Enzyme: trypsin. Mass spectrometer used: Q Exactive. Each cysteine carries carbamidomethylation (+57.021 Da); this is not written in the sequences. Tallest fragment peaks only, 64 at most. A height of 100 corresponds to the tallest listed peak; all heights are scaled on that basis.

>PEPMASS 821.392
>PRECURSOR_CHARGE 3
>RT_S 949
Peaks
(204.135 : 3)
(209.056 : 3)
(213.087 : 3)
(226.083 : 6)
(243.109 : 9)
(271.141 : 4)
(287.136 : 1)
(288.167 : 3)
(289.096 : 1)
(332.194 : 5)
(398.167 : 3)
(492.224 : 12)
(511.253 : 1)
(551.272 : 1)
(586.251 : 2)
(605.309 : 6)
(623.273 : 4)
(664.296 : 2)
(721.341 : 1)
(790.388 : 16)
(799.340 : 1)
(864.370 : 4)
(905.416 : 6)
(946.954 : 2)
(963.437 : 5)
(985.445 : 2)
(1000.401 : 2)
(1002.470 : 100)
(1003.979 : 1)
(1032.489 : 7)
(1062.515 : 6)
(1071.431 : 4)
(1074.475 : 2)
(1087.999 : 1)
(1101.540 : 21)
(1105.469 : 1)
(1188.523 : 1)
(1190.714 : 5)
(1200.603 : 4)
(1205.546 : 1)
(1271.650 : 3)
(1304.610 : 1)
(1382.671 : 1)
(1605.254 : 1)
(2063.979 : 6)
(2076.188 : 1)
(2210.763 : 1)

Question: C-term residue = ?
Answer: That is lysine (K).

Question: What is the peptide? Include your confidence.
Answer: GVNQGNANGNHQAVVPDGQLCGAGK (near certain, 99%)

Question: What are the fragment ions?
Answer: y(2) = 204.14, y(4) = 332.19, y(5) = 492.22, y(6) = 605.31, y(8) = 790.39, y(9) = 905.42, y(10) = 1002.47, y(11) = 1101.54, y(11)^2+ = 551.27, y(12) = 1200.60, y(13) = 1271.65, y(19)^2+ = 946.95, y(20)^2+ = 1003.98, y(21) = 2063.98, y(21)^2+ = 1032.49, b(3) = 271.14, y(10)-NH3 = 985.45, y(14)-NH3 = 1382.67, y(22)-NH3^2+ = 1088.00, b(13)-NH3^2+ = 623.27, internal PD = 213.09, internal NQ = 243.11, internal CGA = 289.10, internal PDGQ = 398.17, internal PDGQL = 511.25

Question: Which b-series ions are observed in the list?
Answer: b3.

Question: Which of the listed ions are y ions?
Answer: y2, y4, y5, y6, y8, y9, y10, y11, y12, y13, y19, y20 and y21.

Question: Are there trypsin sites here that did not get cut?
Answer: No.

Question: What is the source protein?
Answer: Chitin-binding protein CbpD (cbpD, Q9I589), residues 69 to 93.